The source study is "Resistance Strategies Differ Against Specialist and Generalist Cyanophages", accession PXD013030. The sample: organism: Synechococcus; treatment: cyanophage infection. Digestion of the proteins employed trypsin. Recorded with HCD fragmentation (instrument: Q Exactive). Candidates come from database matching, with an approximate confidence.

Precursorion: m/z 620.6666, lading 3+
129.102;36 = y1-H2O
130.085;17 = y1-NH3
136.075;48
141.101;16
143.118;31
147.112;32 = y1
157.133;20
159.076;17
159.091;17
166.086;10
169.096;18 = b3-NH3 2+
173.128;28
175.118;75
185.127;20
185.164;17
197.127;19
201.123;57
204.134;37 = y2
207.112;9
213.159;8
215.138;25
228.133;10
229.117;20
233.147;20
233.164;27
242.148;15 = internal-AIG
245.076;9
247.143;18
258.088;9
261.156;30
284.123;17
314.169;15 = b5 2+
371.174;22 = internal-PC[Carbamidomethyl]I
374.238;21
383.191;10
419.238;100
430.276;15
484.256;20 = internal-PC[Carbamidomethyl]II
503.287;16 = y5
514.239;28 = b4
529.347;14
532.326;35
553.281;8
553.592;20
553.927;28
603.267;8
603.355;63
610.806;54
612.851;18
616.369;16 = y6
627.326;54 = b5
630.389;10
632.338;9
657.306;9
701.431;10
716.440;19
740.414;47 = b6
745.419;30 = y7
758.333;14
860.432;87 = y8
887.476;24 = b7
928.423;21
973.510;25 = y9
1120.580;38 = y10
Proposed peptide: [Carbamidomethyl]-KAPC[Carbamidomethyl]IIFIDELDAIGK (confidence 60%); or K[Carbamidomethyl]APC[Carbamidomethyl]IIFIDELDAIGK (confidence 10%)
The peaks do not settle the modification site.
Precursor neutral mass: 1858.978 Da